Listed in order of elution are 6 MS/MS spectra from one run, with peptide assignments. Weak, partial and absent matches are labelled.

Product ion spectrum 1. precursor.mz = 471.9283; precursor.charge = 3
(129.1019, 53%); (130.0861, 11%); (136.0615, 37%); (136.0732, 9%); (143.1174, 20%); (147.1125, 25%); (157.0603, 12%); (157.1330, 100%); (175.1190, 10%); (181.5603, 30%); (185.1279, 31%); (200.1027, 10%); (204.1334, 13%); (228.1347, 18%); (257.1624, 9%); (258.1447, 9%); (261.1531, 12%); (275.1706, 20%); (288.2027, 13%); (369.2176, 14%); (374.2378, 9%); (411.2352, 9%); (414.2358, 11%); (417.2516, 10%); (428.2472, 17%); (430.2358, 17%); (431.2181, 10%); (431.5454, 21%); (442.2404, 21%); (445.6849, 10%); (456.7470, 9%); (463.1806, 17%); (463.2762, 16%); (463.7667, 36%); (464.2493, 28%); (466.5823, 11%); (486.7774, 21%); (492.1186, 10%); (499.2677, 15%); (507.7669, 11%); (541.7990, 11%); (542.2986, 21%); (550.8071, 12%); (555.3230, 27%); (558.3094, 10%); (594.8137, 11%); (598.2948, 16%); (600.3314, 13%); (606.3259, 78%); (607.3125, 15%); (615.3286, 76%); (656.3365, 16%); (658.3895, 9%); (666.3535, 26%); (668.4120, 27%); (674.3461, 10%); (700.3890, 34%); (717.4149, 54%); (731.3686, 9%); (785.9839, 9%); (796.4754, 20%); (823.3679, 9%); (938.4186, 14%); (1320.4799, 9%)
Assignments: y1-H2O 129.1019, y1-NH3 130.0861, y1 147.1125, a2 157.1330, b2 185.1279, int QA 200.1027, y2 204.1334, y3-H2O 257.1624, y3-NH3 258.1447, y3 275.1706, y5 417.2516, int LK[Carbamidomethyl]E 428.2472, y8²⁺ 430.2358, y9²⁺ 486.7774, b8²⁺ 499.2677, y10-H2O²⁺ 541.7990, y10-NH3²⁺ 542.2986, y10²⁺ 550.8071, y11-H2O²⁺ 606.3259, y11²⁺ 615.3286, y7-H2O 656.3365, y7 674.3461
Possible sequences: {"AIEQLK[Carbamidomethyl]EQAAAGK": 0.75}

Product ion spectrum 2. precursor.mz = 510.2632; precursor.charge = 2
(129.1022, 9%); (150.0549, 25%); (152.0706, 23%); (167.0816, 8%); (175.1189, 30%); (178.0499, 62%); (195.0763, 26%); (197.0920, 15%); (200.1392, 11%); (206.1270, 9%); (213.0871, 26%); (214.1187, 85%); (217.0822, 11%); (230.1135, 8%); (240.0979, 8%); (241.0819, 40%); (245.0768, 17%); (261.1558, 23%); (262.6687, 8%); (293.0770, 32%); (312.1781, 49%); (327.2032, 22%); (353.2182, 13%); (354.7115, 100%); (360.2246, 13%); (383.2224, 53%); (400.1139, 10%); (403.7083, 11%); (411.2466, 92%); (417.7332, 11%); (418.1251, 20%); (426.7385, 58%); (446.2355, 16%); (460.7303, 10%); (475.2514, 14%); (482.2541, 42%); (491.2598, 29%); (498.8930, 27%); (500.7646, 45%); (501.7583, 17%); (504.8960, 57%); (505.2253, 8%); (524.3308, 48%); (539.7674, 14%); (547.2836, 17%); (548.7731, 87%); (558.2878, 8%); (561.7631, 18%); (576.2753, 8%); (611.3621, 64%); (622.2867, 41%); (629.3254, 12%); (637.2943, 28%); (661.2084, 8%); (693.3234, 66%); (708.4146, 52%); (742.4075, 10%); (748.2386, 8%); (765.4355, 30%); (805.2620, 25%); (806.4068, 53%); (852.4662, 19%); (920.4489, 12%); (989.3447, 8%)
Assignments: nothing assigned
Possible sequences: unassigned

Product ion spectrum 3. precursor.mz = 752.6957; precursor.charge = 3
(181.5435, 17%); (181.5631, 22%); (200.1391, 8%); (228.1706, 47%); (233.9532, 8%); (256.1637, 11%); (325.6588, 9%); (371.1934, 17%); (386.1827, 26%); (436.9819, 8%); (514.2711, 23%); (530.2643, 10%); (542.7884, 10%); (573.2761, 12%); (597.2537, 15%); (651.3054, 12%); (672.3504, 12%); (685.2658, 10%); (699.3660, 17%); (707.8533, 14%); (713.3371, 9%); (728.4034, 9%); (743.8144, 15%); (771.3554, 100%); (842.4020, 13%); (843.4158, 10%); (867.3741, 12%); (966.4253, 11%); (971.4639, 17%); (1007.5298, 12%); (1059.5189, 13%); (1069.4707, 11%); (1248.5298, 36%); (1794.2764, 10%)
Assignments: int IQE 371.1934, y7²⁺ 386.1827, y5 514.2711, b9²⁺ 542.7884, y7 771.3554, y8 842.4020, b8 971.4639
Possible sequences: {"IRESIQEDLAEEAPC[Carbamidomethyl]PQGGR isolated at M+1": 0.90}
Protein: Phosphatidylinositol 3,4,5-trisphosphate 5-phosphatase 2 (Inppl1, Q6P549) | Position in protein: 1172-1191 | Taxon: Mus musculus

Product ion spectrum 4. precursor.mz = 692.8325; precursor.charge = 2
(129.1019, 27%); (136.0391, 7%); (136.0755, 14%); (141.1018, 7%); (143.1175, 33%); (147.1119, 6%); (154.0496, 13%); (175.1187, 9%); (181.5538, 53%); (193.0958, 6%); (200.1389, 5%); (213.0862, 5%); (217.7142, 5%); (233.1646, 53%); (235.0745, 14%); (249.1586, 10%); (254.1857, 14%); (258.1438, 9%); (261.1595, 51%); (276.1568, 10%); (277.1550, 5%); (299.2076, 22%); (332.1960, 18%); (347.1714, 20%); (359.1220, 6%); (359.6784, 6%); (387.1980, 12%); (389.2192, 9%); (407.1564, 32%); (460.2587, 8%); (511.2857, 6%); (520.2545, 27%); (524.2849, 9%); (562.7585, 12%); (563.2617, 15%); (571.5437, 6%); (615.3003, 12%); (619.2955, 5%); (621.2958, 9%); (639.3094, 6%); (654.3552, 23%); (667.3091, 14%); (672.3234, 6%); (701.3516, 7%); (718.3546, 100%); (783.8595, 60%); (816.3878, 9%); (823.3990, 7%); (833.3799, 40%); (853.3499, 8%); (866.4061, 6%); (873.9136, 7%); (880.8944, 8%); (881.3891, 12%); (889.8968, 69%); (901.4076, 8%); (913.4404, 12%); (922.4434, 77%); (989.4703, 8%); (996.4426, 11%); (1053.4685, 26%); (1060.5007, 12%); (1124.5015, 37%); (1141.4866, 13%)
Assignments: Imm-Y 136.0755, y1 175.1187, a2 233.1646, b2 261.1595, b3 332.1960, y6²⁺ 359.6784, b4 389.2192, int AGYD 407.1564, y4 520.2545, y10²⁺ 562.7585, y10²⁺+i 563.2617, y11²⁺ 619.2955, y5 621.2958, a6 639.3094, y6-CH4SO 654.3552, b6 667.3091, y6 718.3546, y7 833.3799, y9-CH4SO 989.4703, y8 996.4426, y9 1053.4685, y10-CH4SO 1060.5007, y10 1124.5015
Possible sequences: {"FLAGYDPTPTM[Oxidation]R": 0.90, "FLAGYDPTP[Oxidation]TMR": 0.10}
The fragments leave the site open.
Protein: Vacuolar protein sorting-associated protein 26A (Vps26a, P40336) | Position in protein: 251-262 | Taxon: Mus musculus

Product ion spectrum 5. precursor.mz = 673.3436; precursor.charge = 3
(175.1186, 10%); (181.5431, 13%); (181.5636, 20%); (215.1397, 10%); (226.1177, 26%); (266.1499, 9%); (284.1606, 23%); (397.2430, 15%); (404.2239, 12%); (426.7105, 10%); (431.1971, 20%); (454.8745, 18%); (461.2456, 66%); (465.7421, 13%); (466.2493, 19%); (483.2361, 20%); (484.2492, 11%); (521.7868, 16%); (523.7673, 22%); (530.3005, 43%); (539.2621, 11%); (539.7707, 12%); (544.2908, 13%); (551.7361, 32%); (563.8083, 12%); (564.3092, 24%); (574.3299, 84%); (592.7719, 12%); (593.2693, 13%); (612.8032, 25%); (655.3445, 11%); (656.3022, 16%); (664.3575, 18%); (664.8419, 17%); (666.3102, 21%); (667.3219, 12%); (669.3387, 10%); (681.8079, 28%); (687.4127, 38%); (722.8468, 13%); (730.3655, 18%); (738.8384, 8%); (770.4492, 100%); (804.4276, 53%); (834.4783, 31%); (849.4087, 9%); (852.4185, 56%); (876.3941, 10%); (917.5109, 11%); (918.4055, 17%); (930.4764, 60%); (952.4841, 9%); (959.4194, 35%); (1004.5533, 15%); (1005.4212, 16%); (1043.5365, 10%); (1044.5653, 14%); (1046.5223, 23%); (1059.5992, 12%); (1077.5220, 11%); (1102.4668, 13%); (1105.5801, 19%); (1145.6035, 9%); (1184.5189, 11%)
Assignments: nothing assigned
Possible sequences: unidentified

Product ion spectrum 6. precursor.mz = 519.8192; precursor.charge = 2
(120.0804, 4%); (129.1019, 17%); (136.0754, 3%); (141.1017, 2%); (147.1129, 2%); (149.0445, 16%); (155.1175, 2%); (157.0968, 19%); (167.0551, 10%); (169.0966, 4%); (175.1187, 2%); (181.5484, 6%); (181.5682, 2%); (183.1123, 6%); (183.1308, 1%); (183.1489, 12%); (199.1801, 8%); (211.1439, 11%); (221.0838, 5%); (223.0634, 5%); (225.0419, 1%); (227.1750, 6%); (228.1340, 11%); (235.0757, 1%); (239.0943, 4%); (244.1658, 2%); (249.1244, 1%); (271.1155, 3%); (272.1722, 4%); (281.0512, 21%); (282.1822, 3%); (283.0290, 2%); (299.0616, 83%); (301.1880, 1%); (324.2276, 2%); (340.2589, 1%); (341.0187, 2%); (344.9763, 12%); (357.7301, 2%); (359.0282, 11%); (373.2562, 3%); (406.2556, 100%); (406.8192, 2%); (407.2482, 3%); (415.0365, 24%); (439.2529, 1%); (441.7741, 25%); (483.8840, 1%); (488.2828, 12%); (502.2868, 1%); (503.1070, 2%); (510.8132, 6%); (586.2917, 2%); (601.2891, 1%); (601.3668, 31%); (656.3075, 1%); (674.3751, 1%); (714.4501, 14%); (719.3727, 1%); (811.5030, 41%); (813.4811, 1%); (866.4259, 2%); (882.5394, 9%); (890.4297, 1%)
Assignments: a2 129.1019, int AP-CO 141.1017, b2 157.0968, int AP 169.0966, y1 175.1187, int PI-CO 183.1489, int II-CO 199.1801, int PI 211.1439, int II 227.1750, b3 228.1340, int API 282.1822, y5²⁺ 301.1880, int PII 324.2276, y6²⁺ 357.7301, y3 373.2562, y7²⁺ 406.2556, int PIID 439.2529, y8²⁺ 441.7741, y4 488.2828, prec-H2O²⁺ 510.8132, y5 601.3668, y6 714.4501, y7 811.5030, y8 882.5394
Possible sequences: {"GVAPIIDVVR": 0.99}
Protein: Large ribosomal subunit protein uL15 (Rpl27a, P14115) | Position in protein: 96-105 | Taxon: Mus musculus

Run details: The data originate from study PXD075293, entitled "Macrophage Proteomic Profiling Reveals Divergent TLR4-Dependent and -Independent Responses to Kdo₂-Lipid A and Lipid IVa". Species of origin: Mus musculus. Urea lysis, TCEP reduction, iodoacetamide alkylation, overnight trypsin digestion, C18 ZipTip desalting; nano-LC C18 50 cm column, 190 min gradient, Orbitrap Fusion Eclipse, positive mode, data-dependent HCD, label-free. Sample conditions: strain: immortalized bone-marrow-derived macrophages (iBMDM); material: cells; genotype: wild type; treatment: Pam3CSK4 priming then transfected Kdo2-lipid A (double stimulation); time: 6 h priming then 24 h transfection. Proteolysis: trypsin. Method used for fragmentation: HCD.